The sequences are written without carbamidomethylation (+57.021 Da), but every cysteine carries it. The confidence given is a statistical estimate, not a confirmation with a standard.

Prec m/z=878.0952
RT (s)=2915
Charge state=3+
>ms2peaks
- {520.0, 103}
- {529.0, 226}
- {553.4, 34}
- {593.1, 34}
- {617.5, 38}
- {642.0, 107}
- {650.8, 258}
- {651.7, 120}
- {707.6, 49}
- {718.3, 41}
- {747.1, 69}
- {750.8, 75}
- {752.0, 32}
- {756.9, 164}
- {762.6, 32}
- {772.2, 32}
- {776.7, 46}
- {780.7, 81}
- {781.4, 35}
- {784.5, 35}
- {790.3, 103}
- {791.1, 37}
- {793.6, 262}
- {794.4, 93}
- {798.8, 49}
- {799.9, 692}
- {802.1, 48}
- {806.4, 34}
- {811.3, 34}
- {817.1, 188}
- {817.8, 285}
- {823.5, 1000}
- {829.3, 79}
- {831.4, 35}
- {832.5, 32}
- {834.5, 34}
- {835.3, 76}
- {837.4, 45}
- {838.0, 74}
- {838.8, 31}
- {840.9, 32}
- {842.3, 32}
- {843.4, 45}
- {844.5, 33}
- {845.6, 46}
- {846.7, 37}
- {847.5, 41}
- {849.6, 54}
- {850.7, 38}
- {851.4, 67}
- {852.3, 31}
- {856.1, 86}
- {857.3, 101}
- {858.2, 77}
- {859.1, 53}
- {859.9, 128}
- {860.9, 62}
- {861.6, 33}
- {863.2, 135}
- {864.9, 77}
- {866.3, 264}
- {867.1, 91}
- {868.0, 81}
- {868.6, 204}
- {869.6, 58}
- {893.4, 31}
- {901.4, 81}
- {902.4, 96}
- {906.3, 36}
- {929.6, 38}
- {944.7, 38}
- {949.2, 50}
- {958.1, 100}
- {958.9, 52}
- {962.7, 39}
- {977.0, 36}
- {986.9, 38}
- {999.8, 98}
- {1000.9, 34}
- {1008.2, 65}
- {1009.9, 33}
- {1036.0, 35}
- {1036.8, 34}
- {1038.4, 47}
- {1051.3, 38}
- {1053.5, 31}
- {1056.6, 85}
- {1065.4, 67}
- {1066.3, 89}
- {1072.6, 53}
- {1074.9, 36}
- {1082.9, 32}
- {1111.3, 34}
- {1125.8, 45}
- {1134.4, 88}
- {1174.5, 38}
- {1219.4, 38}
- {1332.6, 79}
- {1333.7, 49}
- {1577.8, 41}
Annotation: 823.5 b22+++, 799.9 b21+++, 650.8 b11++, 529.0 b9++, 642.0 b11-H2O++, 958.1 b16++, 999.8 b17-H2O++, 1134.4 b20++, 1056.6 b9 or b19-H2O++, 901.4 b15++, 1332.6 y12, 1072.6 y10, 1333.7 y12 isotope, 718.3 y7, 831.4 y8
Top candidate: ERARGEELDEDLFLQLTGGHEAF
Estimated confidence: 99%
Calculated monoisotopic mass: 2631.2565 Da
Error: +2.8 ppm
Matched intensity: 35%
Cleavages seen: 8 of 22
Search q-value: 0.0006
Protein: Fermitin family homolog 3 (Fermt3, Q8K1B8)
Taxon: Mus musculus
Order taken from the database: E1-D9, E10-D11, L12-F13, L14-Q15, T17-H20

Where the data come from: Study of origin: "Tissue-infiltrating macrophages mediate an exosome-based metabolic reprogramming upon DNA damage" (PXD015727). Sample: Mus musculus. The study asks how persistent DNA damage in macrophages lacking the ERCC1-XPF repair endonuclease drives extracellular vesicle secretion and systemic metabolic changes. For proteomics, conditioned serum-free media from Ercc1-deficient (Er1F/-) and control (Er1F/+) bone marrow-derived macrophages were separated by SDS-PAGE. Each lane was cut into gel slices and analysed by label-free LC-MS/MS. The sample: run type: fraction series; material: bone marrow-derived macrophage conditioned medium; medium: serum-free medium; time: 24 hours culture; extract: SDS-PAGE gel slices, in-gel trypsin digest. Digested with trypsin. Instrument = LTQ Orbitrap. The fragment scans are low resolution (about ±0.5 m/z).